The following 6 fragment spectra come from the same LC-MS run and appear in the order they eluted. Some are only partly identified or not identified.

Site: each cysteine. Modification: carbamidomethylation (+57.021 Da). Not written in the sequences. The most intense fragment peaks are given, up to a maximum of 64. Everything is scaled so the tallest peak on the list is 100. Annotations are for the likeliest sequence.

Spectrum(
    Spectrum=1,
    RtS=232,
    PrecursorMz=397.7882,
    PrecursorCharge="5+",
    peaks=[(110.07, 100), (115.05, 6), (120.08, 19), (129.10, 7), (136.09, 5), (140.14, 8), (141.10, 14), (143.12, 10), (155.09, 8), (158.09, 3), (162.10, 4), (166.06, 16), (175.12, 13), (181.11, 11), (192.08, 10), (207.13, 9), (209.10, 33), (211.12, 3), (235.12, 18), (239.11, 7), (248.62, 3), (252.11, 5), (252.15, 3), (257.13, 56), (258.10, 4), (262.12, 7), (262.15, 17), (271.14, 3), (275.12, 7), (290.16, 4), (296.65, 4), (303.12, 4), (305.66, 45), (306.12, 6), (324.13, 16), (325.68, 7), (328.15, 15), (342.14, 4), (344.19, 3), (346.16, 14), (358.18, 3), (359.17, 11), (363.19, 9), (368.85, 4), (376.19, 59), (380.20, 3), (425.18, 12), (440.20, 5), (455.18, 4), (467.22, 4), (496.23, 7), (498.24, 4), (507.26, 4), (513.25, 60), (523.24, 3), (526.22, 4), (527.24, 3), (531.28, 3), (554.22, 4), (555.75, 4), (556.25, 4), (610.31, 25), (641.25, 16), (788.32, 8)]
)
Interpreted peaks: 110.07 imm. H; 120.08 imm. F; 158.09 y1-NH3; 175.12 y1; 181.11 a2; 207.13 PH-CO internal; 209.10 b2; 211.12 TH-CO internal; 235.12 PH internal; 239.11 TH internal; 248.62 y4-NH3++; 252.11 HN internal; 257.13 y4++; 262.15 y2; 275.12 HH internal; 296.65 y5-H2O++; 305.66 y5++; 324.13 HAD internal; 328.15 b3-H2O; 346.16 b3; 358.18 y3-H2O; 359.17 y3-NH3; 376.19 y3; 380.20 HK(+114.04) internal; 425.18 THAD internal; 467.22 y8++; 496.23 y4-NH3; 513.25 y4; 610.31 y5
Ranked matches:
  AHHK(+114.04)FSETHADPHNSR | 99%

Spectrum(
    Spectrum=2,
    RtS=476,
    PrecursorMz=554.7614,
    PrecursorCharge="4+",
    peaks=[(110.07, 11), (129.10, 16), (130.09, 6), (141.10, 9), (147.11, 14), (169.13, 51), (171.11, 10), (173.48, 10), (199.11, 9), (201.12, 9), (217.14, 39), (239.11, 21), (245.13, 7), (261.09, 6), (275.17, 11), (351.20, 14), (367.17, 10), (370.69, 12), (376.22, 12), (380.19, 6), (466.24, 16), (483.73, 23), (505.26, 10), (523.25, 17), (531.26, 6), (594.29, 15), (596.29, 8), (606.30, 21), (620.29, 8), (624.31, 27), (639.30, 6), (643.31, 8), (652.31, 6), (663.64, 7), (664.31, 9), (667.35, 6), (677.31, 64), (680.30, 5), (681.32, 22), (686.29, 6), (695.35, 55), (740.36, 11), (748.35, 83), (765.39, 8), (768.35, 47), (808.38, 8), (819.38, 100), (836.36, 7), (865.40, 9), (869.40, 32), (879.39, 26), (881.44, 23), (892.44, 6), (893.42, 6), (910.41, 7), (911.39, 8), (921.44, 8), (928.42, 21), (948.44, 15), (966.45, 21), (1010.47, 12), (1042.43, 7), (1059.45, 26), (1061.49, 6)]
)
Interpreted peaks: 110.07 imm. H; 129.10 y1-H2O; 130.09 y1-NH3; 147.11 y1; 201.12 y2-NH3; 217.14 a2; 245.13 b2; 261.09 ME internal; 275.17 y3; 376.22 y4; 380.19 ELH internal; 505.26 y5; 531.26 y10++; 594.29 y12-H2O++; 606.30 b5-H2O; 620.29 y6; 624.31 b5; 677.31 y7; 748.35 y8; 768.35 y16++; 819.38 y9; 865.40 y18++
Ranked matches:
  LMELHGEGGSSGK(+114.04)AAGDETGAK | 99%
Probably co-isolated: THQVSAAPTSSAGDGFK (3+, m/z 554.27): 239.11 b2; 351.20 y3; 367.17 b3; 523.25 y5; 681.32 y7; 695.35 b7; 869.40 y9; 966.45 y10

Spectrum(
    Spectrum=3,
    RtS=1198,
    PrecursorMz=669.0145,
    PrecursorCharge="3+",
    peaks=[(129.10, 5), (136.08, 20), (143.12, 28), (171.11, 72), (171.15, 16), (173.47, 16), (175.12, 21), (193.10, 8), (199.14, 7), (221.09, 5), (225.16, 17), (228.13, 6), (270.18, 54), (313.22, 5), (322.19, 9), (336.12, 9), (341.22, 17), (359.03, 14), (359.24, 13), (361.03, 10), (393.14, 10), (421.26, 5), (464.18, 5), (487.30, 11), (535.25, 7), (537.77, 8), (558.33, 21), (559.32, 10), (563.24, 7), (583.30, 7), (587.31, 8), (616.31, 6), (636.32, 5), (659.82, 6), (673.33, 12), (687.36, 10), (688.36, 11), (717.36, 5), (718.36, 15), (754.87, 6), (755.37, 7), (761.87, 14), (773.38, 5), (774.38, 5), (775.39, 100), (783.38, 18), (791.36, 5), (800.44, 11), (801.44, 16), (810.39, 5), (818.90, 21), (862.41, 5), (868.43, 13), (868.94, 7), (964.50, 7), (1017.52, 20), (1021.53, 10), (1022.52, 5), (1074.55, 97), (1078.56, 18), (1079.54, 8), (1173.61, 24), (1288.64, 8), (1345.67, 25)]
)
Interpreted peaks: 136.08 imm. Y; 143.12 a2; 171.11 b2; 171.15 VV-CO internal; 175.12 y1; 193.10 GY-CO internal; 199.14 VV internal; 221.09 GY internal; 228.13 VAG internal; 270.18 b3; 336.12 YGD internal; 341.22 AVVA internal; 359.24 y3; 393.14 GYGD internal; 487.30 y4; 537.77 y9++; 558.33 y5; 587.31 y10++; 673.33 y12++; 718.36 y6; 754.87 y13++; 774.38 y14-H2O++; 775.39 y7; 783.38 y14++; 810.39 y15-NH3++; 818.90 y15++; 868.43 y16++; 1017.52 y8; 1074.55 y9; 1173.61 y10; 1288.64 y11; 1345.67 y12
Ranked matches:
  VAVVAGYGDVGK(+114.04)GCAQALR | 99%

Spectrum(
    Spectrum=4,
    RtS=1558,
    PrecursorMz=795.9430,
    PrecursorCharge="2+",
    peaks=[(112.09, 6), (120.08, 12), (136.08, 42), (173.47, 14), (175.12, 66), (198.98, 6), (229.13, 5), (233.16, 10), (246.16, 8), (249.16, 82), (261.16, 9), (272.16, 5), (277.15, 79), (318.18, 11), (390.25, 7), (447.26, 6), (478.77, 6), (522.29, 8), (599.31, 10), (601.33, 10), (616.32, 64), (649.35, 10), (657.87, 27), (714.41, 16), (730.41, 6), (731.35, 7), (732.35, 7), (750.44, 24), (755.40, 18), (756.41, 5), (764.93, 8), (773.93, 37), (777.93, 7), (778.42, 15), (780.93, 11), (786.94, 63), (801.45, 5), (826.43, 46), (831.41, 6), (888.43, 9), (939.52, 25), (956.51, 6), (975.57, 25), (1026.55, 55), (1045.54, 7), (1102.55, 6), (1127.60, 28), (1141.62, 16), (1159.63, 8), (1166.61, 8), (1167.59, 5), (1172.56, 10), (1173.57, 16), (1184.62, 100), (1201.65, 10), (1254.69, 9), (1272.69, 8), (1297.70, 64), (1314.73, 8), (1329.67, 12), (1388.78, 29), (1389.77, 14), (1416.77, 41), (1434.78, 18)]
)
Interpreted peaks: 112.09 imm. R-NH3; 136.08 imm. Y; 175.12 y1; 229.13 y2-NH3; 246.16 y2; 249.16 a2; 272.16 LGT internal; 277.15 b2; 447.26 b4; 478.77 y8++; 522.29 y9++; 601.33 y11++; 616.32 y5; 649.35 y12-NH3++; 657.87 y12++; 714.41 y13++; 730.41 b7-H2O; 755.40 y6-NH3; 786.94 prec-H2O++; 801.45 b8-H2O; 826.43 y7-NH3; 939.52 y8-NH3; 975.57 b9; 1026.55 y9-NH3; 1127.60 y10-NH3; 1184.62 y11-NH3; 1201.65 y11; 1297.70 y12-NH3; 1314.73 y12; 1416.77 b13
Ranked matches:
  YLLGTSLARPCIAR | 99%

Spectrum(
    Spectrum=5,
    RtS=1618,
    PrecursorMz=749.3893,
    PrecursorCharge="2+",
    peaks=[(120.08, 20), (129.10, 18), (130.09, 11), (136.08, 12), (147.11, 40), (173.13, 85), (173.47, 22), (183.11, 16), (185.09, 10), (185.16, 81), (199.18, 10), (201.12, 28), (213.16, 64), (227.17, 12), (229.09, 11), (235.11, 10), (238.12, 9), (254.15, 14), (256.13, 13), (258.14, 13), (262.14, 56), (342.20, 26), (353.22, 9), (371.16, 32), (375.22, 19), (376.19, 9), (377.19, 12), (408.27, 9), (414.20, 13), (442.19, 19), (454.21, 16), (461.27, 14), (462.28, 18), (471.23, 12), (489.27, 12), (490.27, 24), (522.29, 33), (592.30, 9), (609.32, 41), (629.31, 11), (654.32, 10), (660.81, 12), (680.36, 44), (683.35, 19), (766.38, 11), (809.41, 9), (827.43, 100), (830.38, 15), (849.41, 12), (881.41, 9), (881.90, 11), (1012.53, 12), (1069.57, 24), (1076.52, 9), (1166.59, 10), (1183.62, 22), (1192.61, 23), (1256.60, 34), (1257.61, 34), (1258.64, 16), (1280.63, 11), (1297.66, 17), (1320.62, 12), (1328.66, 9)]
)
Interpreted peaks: 120.08 imm. F; 129.10 y1-H2O; 130.09 y1-NH3; 147.11 y1; 173.13 a2; 183.11 b2-H2O; 201.12 b2; 229.09 NN internal; 235.11 SF internal; 262.14 y2; 375.22 y3; 376.19 FID internal; 471.23 NNK(+114.04) internal; 522.29 y4; 592.30 y9++; 609.32 y5; 654.32 b5-NH3; 680.36 y6; 809.41 y7-H2O; 827.43 y7; 1069.57 y8; 1166.59 y9-NH3; 1183.62 y9; 1280.63 y10-NH3; 1297.66 y10
Ranked matches:
  SLNNK(+114.04)FASFIDK | 99%

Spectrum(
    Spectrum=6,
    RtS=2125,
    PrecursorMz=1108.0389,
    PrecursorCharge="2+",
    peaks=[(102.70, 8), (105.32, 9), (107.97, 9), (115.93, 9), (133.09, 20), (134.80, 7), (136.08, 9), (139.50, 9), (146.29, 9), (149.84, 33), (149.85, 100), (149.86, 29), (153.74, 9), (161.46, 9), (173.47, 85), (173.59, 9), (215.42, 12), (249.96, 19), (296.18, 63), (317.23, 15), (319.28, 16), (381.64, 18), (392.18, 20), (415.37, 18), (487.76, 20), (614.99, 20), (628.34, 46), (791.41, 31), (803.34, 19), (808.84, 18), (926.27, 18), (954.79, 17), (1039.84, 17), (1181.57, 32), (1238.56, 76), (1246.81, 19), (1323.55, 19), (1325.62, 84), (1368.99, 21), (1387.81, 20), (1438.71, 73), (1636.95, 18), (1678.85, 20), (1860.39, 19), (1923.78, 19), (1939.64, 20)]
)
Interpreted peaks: 136.08 imm. Y; 392.18 b3; 628.34 y6; 791.41 y7; 1181.57 y11; 1325.62 y13; 1438.71 y14
Ranked matches:
  DLYANTVLSGGTTMYPGIADR | 45%
  DLYANTVLSGGTTMYPGLADR | 45%
The I/L forms fit the peaks equally well.

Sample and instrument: The sample under study is from Mus musculus. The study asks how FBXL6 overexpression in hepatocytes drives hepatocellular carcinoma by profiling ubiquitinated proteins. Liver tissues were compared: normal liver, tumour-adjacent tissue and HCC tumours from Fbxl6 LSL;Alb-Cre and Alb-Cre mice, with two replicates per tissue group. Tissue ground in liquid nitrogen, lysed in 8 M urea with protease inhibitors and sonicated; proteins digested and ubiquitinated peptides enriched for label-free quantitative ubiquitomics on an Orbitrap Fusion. The sample: material: liver tissue; health: normal tissue. Enzymatic digestion was performed using trypsin. Mass spectrometer Orbitrap Fusion, fragmentation HCD.